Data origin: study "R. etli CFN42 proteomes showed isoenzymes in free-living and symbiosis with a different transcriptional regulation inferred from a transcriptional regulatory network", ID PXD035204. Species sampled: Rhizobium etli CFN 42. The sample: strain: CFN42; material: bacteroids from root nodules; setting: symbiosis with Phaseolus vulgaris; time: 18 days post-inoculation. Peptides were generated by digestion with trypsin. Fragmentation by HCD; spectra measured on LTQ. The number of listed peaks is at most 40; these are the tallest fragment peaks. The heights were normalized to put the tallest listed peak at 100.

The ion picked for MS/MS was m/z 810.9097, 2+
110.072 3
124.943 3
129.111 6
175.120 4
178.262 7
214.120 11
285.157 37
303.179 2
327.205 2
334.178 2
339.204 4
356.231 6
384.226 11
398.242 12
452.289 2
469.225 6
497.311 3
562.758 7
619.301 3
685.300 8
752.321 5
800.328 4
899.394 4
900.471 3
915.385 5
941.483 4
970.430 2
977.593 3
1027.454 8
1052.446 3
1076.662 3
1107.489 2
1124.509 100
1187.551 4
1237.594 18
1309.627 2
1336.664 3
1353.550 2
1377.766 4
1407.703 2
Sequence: VNAVLPGAVDTDMYR
Reliability: 99%
Close rivals: nothing close
Mods: none
Formula: C70H113N19O23S
Calculated mass: 1619.7977 Da
Mass error: +4.4 ppm
Matched intensity: 80%
Bonds covered: 11 of 14
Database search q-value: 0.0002
Order not fixed by the main ion series: V1-N2, T11-D12, M13-Y14
Annotated peaks:
175.120 y1
214.120 b2
285.157 b3
339.204 int LPGA
356.231 a4
384.226 b4
398.242 int NAVL
469.225 y3
497.311 b5
562.758 y10^2+
619.301 y11^2+
685.300 y5
800.328 y6
899.394 y7
970.430 y8
1027.454 y9
1107.489 y10-NH3
1124.509 y10
1237.594 y11
1336.664 y12
1407.703 y13